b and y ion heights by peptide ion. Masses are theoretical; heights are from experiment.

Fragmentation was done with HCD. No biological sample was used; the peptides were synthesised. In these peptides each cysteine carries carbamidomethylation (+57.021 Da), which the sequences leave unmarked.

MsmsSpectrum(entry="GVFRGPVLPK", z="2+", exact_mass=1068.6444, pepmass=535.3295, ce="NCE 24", mz_array=np.array([147.113,244.166,357.208,357.250,413.750,457.285,460.267,462.277,610.392,713.409,766.493,826.493,913.562]), intensity_array=np.array([4.2,74.9,0.5,7.1,1.9,2.0,1.5,6.0,2.5,13.3,0.9,100.0,1.5]), assignment=["y1","y2","b7++","y3","b8++","y8++","b4","b9++","y6","b7","y7","b8","y8"])

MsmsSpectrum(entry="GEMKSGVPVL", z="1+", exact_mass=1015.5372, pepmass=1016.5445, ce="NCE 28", mz_array=np.array([187.071,318.112,328.223,446.207,533.239,590.260,689.329,885.450]), intensity_array=np.array([8.4,12.7,27.6,9.2,22.8,32.9,100.0,18.8]), assignment=["b2","b3","y3","b4","b5","b6","b7","b9"])

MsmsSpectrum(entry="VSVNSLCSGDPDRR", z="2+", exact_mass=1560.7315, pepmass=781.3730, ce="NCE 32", mz_array=np.array([175.119,187.108,286.176,331.220,400.219,481.709,487.251,538.251,543.300,581.767,600.335,638.789,688.323,715.348,731.839,760.366,802.380,847.398,962.411,1019.446,1075.495,1162.527,1231.526,1276.570,1387.627]), intensity_array=np.array([38.0,10.2,1.5,64.6,3.5,2.7,5.3,2.6,100.0,4.3,5.0,7.3,7.3,1.8,7.3,6.4,3.5,1.2,4.5,22.6,1.6,1.1,5.1,1.4,3.2]), assignment=["y1","b2","b3","y2","b4","y8++","b5","y9++","y4","y10++","b6","y11++","y12++","y6","y13++","b7","y7","b8","y8","b10","y9","y10","b12","y11","b13"])

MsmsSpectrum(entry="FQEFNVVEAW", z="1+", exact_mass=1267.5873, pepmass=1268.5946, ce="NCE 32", mz_array=np.array([205.097,276.134,405.177,504.245,552.245,666.288,717.357,765.357,864.425,993.468,1064.505]), intensity_array=np.array([6.9,86.4,100.0,11.3,17.7,18.4,5.7,41.5,7.4,2.1,2.0]), assignment=["y1","y2","y3","y4","b4","b5","y6","b6","y7","y8","b9"])

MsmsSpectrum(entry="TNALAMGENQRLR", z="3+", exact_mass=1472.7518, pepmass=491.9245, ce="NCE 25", mz_array=np.array([175.119,216.098,287.135,343.706,400.219,436.738,471.256,502.259,537.777,594.319,629.838,686.859]), intensity_array=np.array([2.9,24.5,17.2,1.0,2.4,9.1,1.2,26.8,100.0,55.7,93.2,13.3]), assignment=["y1","b2","b3","y5++","b4","y7++","b5","y8++","y9++","y10++","y11++","y12++"])

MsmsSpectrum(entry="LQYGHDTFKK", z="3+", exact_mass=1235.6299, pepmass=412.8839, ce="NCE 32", mz_array=np.array([147.113,242.150,262.166,275.208,300.150,319.679,388.208,416.719,422.276,498.251,523.324,545.769,638.351,714.321,775.410,962.437,995.495]), intensity_array=np.array([100.0,29.7,1.5,32.0,0.6,0.8,52.8,49.3,12.0,54.5,28.8,3.4,40.3,1.0,11.6,1.0,3.8]), assignment=["y1","b2","y4++","y2","b5++","y5++","y6++","y7++","y3","y8++","y4","b9++","y5","b6","y6","b8","y8"])

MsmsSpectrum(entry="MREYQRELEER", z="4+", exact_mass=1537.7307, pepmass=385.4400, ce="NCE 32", mz_array=np.array([175.119,288.149,288.810,304.162,331.824,416.220,417.191,432.711,433.204,455.547,469.904,480.249,497.232,546.288,553.774,561.781,580.255,618.296,626.302,675.331,708.313]), intensity_array=np.array([68.9,22.1,1.4,100.0,2.6,26.9,24.8,31.5,60.9,2.4,56.2,37.3,52.5,13.5,9.3,11.0,7.3,5.7,6.6,13.8,2.4]), assignment=["y1","b2","b6+++","y2","b7+++","y6++","b3","b6++","y3","b10+++","y10+++","y7++","b7++","y4","b8++","y8++","b4","b9++","y9++","y5","b5"])

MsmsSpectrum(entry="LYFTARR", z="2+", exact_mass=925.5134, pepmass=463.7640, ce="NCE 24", mz_array=np.array([175.119,252.156,277.155,325.690,402.257,407.222,424.223,503.305,596.308,650.373,752.409,813.437]), intensity_array=np.array([100.0,4.4,72.7,54.3,13.0,71.8,10.5,32.4,5.0,82.0,54.2,12.0]), assignment=["y1","y4++","b2","y5++","y3","y6++","b3","y4","b5","y5","b6","y6"])

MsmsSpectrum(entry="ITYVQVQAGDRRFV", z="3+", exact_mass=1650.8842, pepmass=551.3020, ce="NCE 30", mz_array=np.array([118.086,215.139,378.202,474.754,524.288,577.357,588.318,637.852,719.383,769.907]), intensity_array=np.array([5.2,18.7,3.5,3.1,8.6,5.7,35.4,36.4,100.0,62.9]), assignment=["y1","b2","b3","y8++","y9++","y4","y10++","y11++","y12++","y13++"])

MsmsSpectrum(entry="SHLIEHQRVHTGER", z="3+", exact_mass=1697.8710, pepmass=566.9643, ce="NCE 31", mz_array=np.array([175.119,225.098,338.182,451.266,462.231,491.762,560.292,580.309,599.290,624.813,681.355,717.368,737.897,762.887]), intensity_array=np.array([10.3,51.7,20.2,2.8,2.7,5.8,17.9,2.6,3.1,27.7,62.7,2.7,100.0,5.2]), assignment=["y1","b2","b3","b4","y4","y8++","y9++","b5","y5","y10++","y11++","b6","y12++","b13++"])

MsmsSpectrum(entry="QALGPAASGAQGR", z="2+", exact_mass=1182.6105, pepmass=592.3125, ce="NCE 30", mz_array=np.array([175.119,200.103,232.140,313.187,360.199,370.208,407.712,431.236,436.223,488.258,492.765,575.290,646.327,717.364,814.417,871.438,984.522,1055.559]), intensity_array=np.array([11.3,40.1,3.2,40.6,4.9,11.2,49.7,6.8,21.4,26.7,13.6,62.2,55.0,16.9,75.9,100.0,46.5,5.2]), assignment=["y1","b2","y2","b3","y3","b4","y9++","y4","y10++","y5","y11++","y6","y7","y8","y9","y10","y11","y12"])